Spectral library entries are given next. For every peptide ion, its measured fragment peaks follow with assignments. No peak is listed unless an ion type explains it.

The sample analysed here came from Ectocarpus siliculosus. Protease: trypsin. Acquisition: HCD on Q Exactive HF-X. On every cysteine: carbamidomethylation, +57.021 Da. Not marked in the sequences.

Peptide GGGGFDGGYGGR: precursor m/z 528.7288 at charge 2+
87.056 8 a2
115.051 14 b2
120.081 100 Imm-F
136.076 23 Imm-Y
172.073 10 b3
175.119 20 y1
201.101 11 a4
229.094 24 b4
289.162 14 y3
348.167 28 a5
376.162 7 b5
452.229 10 y4
509.248 15 y5
566.270 69 y6
681.296 72 y7
828.361 12 y8
Probability: 99%

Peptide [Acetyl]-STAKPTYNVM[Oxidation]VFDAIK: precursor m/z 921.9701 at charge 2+
129.103 100 y1-18
130.087 5 y1-17
136.076 2 Imm-Y
147.113 11 y1
200.140 26 int(AK)
213.087 35 b2-18
231.098 19 b2
260.197 6 y2
274.140 6 a3
284.124 36 b3-18
301.188 4 int(TAK)
302.135 23 b3
331.234 8 y3
362.173 3 int(PTY)
430.232 3 b4
446.260 5 y4
476.214 3 int(PTYN)
502.757 5 b9(2+)
527.283 4 b5
575.282 5 int(PTYNV)
576.276 7 b10(2+)
593.331 7 y5
692.397 4 y6
707.356 3 y12(2+)
707.860 3 y12(2+) M+1
722.318 4 int(PTYNVM[Oxidation])
739.413 3 y13-64(2+)
771.407 4 y13(2+)
771.909 6 y13(2+) M+1
775.436 5 y7-64
839.434 5 y7
889.970 14 p-64(2+)
905.440 3 b8
912.970 2 p-18(2+)
913.450 3 p-17(2+)
938.510 2 y8
988.551 3 y9-64
1004.501 4 b9
1052.549 4 y9
1250.612 3 b11
1316.664 3 y11
1349.711 44 y12-64
1395.705 3 y12-18
1413.710 52 y12
Probability: 99%